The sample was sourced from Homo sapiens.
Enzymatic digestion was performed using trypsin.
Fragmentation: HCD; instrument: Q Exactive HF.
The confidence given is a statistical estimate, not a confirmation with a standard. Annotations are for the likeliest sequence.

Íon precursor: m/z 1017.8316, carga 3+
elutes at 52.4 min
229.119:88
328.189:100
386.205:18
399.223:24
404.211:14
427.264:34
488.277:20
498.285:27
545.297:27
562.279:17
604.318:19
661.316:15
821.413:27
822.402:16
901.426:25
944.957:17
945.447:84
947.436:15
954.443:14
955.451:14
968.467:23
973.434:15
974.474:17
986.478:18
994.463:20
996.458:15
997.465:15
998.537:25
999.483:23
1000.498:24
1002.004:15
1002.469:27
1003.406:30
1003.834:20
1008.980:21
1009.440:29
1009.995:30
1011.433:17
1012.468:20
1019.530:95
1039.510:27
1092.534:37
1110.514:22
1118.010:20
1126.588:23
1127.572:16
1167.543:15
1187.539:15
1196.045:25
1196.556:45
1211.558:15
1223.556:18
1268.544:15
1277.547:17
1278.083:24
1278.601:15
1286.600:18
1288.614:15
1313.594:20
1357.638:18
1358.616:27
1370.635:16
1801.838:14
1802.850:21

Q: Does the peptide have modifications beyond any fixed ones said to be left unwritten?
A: Yes, it is modified: carbamidomethylation on H18.

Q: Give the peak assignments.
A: 404.211 -> y3 +EQK; 604.318 -> y5 +TV; 945.447 -> y8 +PED; 1092.534 -> y9 +F; 1286.600 -> y10 +H(+57.02); 1357.638 -> y11 +A; 901.426 -> y15 2+; 944.957 -> y16 2+ +S; 1167.543 -> y20 2+; 1196.045 -> y21 2+ +G; 229.119 -> b2 +DL; 328.189 -> b3 +V; 498.285 -> b5 +VA; 386.205 -> y3-H2O; 1187.539 -> y21-NH3 2+; 1196.556 -> y21 2+ isotope

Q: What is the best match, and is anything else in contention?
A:
1. DLVVAYGTTENSPVTFAH(+57.02)FPEDTVEQK, 0.90

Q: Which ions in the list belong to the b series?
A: b2, b3 and b5.

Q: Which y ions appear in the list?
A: y3, y5, y8, y9, y10, y11, y15, y16, y20 and y21.